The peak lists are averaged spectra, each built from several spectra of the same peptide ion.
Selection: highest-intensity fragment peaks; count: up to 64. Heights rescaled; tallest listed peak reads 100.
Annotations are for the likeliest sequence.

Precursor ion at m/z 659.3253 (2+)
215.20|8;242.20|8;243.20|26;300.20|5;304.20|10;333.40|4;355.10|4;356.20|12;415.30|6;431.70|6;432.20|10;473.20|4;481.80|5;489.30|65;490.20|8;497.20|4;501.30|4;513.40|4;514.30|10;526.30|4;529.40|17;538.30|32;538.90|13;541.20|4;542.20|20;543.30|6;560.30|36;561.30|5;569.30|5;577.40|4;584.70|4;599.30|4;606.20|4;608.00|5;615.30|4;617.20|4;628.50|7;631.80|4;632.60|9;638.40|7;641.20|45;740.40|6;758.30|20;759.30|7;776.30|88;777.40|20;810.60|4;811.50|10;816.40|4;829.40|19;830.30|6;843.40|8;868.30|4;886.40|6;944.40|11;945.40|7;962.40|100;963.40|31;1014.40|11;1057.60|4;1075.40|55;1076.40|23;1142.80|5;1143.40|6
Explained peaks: 962.40 (y8+); 776.30 (y7+); 489.30 (y4+); 1075.40 (y9+); 560.30 (y5+); 538.30 (y9++); 963.40 (y8+ isotope); 243.20 (b2+); 1076.40 (y9+ isotope); 777.40 (y7+ isotope); 542.20 (b4+); 758.30 (b6+); 829.40 (b7+); 529.40 (y9-H2O++); 356.20 (b3+); 1014.40 (b9+); 944.40 (y8-H2O+); 432.20 (y3+); 304.20 (y2+); 514.30 (a4+); 811.50 (b7-H2O+); 490.20 (y4+ isotope); 215.20 (a2+); 830.30 (b7+ isotope); 886.40 (b8+); 1143.40 (b10+); 740.40 (b6-H2O+); 561.30 (y5+ isotope); 481.80 (y8++); 1057.60 (y9-H2O+); 868.30 (b8-H2O+)
Matches:
#1 LEIWDTAGQER, almost certain, 99%
Formula: C57H88N16O20
Calculated monoisotopic mass: 1316.6361 Da
Protein: GTP-binding protein ypt5 (ypt5, P36586)
Protein positions: 66-76
Residues whose order the peaks leave open: L1-E2, D5-T6

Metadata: Species: Schizosaccharomyces pombe. Spectra were acquired by CID fragmentation. Fragment masses are of low resolution, good to about 0.5 m/z.